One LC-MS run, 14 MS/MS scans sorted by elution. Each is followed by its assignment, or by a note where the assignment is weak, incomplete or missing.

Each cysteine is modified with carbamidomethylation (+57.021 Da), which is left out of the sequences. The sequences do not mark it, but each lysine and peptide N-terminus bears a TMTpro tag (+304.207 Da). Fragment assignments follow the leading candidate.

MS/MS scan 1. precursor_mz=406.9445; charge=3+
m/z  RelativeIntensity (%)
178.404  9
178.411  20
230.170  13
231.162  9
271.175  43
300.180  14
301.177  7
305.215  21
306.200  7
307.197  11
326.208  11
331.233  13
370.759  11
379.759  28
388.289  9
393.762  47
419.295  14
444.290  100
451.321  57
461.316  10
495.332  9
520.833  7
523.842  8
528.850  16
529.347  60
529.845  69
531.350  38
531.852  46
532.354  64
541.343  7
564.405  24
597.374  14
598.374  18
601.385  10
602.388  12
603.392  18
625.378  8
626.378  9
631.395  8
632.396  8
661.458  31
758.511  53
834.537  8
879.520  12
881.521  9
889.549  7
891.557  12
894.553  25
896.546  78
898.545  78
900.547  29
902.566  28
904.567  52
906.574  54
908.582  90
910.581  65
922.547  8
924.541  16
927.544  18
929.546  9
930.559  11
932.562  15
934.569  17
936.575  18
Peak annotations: -
First choice: no confident match

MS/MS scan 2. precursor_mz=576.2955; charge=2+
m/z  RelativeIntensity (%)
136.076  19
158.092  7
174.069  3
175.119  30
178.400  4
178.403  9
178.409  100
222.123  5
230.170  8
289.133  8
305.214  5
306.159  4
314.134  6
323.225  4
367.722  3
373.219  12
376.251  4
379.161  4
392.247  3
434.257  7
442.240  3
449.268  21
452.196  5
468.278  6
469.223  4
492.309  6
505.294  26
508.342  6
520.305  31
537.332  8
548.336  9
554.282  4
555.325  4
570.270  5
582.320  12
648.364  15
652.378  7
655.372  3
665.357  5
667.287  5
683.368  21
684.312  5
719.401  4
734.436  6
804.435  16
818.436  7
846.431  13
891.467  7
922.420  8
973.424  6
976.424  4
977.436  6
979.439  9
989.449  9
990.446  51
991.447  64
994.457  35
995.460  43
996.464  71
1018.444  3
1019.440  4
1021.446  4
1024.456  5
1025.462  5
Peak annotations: -
First choice: unknown

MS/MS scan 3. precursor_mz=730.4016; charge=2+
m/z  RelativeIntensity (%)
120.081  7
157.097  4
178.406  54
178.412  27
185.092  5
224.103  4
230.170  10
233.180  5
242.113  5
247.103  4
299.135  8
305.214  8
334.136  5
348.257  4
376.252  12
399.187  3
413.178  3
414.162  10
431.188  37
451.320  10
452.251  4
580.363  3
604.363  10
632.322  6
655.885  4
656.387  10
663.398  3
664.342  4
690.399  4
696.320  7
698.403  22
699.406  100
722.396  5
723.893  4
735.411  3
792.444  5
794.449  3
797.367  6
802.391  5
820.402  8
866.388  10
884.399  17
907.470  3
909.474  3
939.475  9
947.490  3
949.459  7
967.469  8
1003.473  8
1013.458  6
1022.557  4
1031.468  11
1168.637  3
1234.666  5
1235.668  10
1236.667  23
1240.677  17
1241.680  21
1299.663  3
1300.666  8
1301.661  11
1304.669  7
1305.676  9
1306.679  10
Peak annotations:
451.320 y1 +K
580.363 y2 +E
376.252 b1 +A
604.363 b3 +LD
663.398 y3-64
792.444 y4-64
907.470 y5-64
348.257 a1
698.403 precursor-64(2+)
305.214 cleaved tag
First choice: ALDEM[Oxidation]EK
Match probability: 30%

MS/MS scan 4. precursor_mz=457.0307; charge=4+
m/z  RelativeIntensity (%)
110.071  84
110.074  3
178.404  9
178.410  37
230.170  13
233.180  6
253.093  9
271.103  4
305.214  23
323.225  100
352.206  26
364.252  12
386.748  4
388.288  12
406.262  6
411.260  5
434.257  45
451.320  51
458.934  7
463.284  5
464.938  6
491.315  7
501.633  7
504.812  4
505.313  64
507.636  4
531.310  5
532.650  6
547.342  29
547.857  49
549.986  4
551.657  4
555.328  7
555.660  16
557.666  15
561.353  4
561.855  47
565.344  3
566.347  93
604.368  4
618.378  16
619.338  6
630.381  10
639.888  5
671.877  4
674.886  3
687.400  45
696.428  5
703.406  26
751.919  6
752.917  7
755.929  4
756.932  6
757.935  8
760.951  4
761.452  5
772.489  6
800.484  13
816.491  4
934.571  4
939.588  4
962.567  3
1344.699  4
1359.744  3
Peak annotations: -
First choice: unassigned

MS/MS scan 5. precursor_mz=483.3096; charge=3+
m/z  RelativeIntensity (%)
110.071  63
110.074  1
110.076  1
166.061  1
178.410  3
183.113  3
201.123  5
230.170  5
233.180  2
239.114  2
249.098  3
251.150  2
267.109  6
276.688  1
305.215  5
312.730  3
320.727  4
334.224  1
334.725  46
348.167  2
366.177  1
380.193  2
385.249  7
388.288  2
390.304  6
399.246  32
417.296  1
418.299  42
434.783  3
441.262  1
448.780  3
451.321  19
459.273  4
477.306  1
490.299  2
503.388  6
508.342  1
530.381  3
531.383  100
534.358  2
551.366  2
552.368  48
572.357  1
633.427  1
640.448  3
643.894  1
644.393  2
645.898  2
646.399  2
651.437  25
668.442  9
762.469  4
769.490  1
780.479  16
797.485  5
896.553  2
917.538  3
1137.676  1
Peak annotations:
451.321 y1 +K
651.437 y3 +SI
780.479 y4 +E
917.538 y5 +H
459.273 y5(2+)
418.299 b1 +I
531.383 b2 +L
668.442 b3 +H
334.725 b3(2+)
797.485 b4 +E
399.246 b4(2+)
633.427 y3-18
762.469 y4-18
490.299 b6-18(2+)
390.304 a1
503.388 a2
640.448 a3
769.490 a4
477.306 precursor-18(3+)
183.113 int. SI-18
201.123 int. SI
239.114 int. HE-28
249.098 int. HE-18
251.150 int. LH
267.109 int. HE
380.193 int. LHE
110.071 immonium H
305.215 cleaved tag
First choice: ILHESIK
Match probability: 70%

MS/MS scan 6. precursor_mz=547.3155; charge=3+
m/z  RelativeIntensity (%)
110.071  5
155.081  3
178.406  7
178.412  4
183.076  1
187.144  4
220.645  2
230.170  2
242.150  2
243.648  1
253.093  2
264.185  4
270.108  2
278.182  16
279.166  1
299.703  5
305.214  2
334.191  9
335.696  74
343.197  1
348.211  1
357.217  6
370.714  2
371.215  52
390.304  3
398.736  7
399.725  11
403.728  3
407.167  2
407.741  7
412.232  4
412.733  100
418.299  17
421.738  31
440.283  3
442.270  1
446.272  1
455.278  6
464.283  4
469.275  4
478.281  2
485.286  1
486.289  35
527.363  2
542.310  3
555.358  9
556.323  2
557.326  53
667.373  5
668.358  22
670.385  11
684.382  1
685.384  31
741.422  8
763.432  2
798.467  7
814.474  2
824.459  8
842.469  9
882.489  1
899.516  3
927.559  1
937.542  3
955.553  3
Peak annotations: -
First choice: no confident match

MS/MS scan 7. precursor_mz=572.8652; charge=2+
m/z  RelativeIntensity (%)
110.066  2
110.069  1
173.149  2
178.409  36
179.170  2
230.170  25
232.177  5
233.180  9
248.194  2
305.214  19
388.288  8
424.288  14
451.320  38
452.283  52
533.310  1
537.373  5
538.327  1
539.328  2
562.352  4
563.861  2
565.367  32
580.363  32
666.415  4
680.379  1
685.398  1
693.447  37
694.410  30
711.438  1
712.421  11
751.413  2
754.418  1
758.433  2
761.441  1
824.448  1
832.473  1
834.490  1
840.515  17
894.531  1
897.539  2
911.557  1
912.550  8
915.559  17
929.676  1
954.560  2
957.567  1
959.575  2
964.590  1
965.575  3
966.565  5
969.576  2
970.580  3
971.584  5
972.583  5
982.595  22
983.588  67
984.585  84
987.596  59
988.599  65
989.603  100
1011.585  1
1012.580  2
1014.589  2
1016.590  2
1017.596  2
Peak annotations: -
First choice: no reliable match

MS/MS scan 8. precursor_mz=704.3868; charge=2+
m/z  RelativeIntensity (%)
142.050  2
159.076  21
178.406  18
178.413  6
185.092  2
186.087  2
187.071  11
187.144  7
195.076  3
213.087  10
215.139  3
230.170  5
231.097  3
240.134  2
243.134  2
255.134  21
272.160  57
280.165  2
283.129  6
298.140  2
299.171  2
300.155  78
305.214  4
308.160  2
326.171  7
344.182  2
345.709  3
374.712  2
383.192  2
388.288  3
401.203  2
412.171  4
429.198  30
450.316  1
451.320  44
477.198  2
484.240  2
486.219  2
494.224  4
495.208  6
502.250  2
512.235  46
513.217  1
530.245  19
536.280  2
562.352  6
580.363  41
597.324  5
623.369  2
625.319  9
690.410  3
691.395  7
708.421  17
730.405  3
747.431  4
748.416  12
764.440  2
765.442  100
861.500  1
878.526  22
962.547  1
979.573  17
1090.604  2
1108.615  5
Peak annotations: -
First choice: unidentified

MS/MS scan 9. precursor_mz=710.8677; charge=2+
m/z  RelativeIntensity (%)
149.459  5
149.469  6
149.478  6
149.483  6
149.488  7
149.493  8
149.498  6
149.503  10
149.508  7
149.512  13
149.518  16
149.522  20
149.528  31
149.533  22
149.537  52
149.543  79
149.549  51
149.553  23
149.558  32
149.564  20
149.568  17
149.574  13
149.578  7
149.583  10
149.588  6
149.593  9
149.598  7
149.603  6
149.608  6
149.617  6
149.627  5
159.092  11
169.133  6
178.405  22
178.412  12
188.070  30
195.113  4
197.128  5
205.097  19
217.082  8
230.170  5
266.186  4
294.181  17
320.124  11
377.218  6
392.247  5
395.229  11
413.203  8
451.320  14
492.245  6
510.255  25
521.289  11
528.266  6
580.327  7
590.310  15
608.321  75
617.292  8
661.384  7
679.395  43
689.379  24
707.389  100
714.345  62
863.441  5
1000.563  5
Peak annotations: -
First choice: none found

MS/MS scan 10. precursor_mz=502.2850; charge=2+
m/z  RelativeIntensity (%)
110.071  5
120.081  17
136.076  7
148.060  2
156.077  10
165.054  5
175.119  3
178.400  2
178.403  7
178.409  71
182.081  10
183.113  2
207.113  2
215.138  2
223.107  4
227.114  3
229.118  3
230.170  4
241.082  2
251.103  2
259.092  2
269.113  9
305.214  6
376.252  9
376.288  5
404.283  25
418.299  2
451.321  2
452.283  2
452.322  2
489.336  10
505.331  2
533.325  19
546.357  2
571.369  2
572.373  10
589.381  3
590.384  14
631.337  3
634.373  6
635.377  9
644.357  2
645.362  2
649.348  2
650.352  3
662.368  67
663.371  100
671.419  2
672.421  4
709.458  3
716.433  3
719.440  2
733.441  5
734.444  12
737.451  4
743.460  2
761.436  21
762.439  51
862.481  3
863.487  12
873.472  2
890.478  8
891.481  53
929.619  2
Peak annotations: -
First choice: unknown

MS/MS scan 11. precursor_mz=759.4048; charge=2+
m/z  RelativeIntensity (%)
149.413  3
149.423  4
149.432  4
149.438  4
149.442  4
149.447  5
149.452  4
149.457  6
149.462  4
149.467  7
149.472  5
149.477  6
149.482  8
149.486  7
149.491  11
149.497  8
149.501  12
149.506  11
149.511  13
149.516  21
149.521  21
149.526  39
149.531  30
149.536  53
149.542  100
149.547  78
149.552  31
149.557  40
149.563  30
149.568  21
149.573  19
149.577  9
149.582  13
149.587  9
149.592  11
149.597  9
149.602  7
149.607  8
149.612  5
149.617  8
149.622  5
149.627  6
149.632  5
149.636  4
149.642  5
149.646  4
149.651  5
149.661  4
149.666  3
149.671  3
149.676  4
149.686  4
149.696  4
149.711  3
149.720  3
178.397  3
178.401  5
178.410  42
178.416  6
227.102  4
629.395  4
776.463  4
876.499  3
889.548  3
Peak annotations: -
First choice: not identified

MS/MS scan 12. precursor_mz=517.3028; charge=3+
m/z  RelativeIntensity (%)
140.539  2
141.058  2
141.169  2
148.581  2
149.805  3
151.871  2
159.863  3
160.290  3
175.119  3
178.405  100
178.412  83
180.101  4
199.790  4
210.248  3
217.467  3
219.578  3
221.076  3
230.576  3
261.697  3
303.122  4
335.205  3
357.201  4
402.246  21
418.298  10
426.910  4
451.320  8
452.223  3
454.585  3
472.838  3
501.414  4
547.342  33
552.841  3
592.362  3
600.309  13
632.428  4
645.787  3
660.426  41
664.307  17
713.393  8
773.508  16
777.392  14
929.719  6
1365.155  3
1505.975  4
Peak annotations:
175.119 y1 +R
402.246 y3 +NL
664.307 y5 +M[Oxidation]D
777.392 y6 +L
418.298 b1 +L
547.342 b2 +E
660.426 b3 +L
773.508 b4 +L
600.309 y5-64
713.393 y6-64
632.428 a3
First choice: LELLLM[Oxidation]DNLR
Match probability: 90%

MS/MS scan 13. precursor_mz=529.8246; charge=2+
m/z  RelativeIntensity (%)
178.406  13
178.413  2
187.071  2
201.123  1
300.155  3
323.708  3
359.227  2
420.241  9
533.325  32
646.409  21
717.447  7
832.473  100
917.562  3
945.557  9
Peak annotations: -
First choice: no reliable match

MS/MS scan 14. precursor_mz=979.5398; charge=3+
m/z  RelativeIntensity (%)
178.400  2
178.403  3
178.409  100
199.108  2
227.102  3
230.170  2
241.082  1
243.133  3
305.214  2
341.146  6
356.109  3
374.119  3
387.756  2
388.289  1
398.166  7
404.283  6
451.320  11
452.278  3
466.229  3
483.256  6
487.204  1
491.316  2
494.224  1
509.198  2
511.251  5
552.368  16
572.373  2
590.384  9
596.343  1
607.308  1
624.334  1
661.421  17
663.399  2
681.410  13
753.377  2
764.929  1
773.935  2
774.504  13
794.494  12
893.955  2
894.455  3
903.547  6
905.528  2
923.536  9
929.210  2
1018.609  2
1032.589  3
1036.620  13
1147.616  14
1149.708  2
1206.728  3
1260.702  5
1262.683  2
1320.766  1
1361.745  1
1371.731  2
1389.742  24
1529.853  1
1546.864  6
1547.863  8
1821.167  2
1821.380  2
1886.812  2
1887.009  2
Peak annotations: -
First choice: no peptide assigned

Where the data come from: The sample analysed here came from Homo sapiens. Sample conditions: strain: HCT116; material: cell lysate; extract: soluble fraction after 48-58 °C heat gradient; multiplexed treatments: water control, O-acetyl-ADP-ribose, ADP-ribose, nicotinamide, NAD, AMP (1 mM each). Digestion enzyme: trypsin. The spectra come from Orbitrap Fusion Lumos, and fragmentation was by HCD.